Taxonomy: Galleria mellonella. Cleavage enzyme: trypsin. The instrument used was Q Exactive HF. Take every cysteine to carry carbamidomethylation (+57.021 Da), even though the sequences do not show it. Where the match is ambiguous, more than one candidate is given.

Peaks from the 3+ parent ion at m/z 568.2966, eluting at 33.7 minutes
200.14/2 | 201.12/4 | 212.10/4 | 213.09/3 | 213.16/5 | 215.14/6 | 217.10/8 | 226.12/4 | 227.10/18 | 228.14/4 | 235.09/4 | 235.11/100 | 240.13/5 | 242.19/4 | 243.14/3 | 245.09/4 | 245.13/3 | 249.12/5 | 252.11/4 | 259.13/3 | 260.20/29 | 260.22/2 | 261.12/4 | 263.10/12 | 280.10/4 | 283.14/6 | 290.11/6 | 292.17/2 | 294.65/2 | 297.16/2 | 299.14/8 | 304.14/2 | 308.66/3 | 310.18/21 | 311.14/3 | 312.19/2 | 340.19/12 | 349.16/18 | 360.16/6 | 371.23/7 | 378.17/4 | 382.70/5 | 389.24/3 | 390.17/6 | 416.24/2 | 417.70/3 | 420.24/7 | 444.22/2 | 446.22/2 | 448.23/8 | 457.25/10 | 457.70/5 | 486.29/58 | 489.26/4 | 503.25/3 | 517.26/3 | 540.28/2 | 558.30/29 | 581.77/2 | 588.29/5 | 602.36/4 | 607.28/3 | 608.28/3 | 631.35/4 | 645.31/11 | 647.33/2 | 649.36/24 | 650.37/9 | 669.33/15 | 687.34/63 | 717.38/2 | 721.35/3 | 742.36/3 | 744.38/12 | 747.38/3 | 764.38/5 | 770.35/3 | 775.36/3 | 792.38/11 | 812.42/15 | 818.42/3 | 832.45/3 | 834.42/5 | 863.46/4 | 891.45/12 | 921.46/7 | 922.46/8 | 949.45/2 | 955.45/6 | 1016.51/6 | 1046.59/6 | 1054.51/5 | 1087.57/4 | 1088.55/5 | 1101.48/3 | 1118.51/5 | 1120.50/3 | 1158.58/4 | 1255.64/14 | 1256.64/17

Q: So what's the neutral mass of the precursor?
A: Result 1701.868 Da; calc: (m/z − 1.00728) × 3.

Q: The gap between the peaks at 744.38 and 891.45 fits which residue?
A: The interval measures 147.07 and matches phenylalanine (F), residue mass 147.07.

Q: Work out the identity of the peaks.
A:
ion	m/z
int. PAA	240.13
y2-H2O	242.19
y2	260.20
int. PAAG	297.16
b6²⁺	308.66
int. PEL	340.19
int. PNH	349.16
y3-H2O	371.23
y3	389.24
int. YPE	390.17
a4	420.24
int. PAAGF	444.22
b9²⁺	446.22
b4	448.23
y4	486.29
int. PNHPAA	588.29
y5-H2O	631.35
y5	649.36
b8	744.38
y6	812.42
b9	891.45
y8	1016.51
b10	1054.51
y10	1158.58
y11	1255.64
y11 iso1	1256.64

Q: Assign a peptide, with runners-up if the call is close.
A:
* VPNHPAAGFYYPELK - 0.90

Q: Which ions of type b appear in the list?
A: b4, b6, b8, b9 and b10.

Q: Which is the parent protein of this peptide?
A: Uncharacterized protein LOC113509769 (LOC113509769, A0A6J1W829), residues 202 to 216.

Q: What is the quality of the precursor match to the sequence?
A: Calculation gives m/z 568.2911, hence an error of +9.7 ppm.